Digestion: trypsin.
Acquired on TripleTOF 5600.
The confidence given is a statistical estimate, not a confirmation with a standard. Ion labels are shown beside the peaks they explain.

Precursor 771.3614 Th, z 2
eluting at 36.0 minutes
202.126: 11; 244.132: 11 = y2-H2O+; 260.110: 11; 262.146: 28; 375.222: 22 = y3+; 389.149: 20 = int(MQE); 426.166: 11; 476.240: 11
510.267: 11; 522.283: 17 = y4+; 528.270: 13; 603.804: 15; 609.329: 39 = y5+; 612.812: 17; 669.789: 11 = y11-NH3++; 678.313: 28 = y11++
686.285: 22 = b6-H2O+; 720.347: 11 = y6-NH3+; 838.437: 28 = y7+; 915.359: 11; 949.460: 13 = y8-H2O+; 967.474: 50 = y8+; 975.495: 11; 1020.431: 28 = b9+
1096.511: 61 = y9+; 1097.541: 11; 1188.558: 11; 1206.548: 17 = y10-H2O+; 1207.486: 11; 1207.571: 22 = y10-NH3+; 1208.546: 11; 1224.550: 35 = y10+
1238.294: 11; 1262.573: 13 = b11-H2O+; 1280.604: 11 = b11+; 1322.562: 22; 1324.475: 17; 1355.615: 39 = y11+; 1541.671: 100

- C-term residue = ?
  Lysine (K).

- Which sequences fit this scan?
  - SVMQEETQSFLDK - 0.99

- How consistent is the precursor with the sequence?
  m/z (calc) = 771.3612; error = +0.2 ppm.